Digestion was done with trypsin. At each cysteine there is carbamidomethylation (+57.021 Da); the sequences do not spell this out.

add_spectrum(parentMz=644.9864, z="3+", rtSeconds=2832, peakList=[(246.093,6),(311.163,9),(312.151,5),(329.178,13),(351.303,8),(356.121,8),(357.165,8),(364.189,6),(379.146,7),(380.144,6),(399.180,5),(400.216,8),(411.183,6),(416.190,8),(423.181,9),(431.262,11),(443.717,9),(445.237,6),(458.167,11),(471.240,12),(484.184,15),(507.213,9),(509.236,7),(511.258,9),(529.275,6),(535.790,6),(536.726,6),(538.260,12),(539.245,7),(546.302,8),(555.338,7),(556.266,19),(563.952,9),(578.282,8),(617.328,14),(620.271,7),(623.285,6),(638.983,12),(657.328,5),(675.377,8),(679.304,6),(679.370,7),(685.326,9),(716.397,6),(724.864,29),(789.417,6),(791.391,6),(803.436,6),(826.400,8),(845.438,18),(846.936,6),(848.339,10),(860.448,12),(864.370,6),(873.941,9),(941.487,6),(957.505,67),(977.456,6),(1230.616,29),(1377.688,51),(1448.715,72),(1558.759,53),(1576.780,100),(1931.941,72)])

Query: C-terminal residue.
Lysine, i.e. K.

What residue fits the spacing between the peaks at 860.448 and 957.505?
The observed gap, 97.057, agrees with the residue mass of proline (P), 97.053.

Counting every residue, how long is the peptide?
Residue count: 18.

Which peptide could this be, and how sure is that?
GEGLQAFCIPGSVADQRK - near certain, 99%

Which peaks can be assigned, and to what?
1576.780 is y14, 1448.715 is y13, 957.505 is y9, 1558.759 is y14-H2O, 1377.688 is y12, 724.864 is y13^2, 1230.616 is y11, 556.266 is b6, 845.438 is y15^2, 617.328 is y5, 638.983 is parent-H2O^3, 538.260 is b6-H2O, 860.448 is y8, 431.262 is y3, 873.941 is y16^2, 685.326 is b7-H2O, 546.302 is y4, 539.245 is b6-NH3, 803.436 is y7, 529.275 is y4-NH3, 535.790 is y10^2, 716.397 is y6

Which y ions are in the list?
y3, y4, y5, y6, y7, y8, y9, y10, y11, y12, y13, y14, y15 and y16.

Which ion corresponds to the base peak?
The ion y14 accounts for m/z 1576.780: the last 14 residues (QAFCIPGSVADQRK), charge 1+.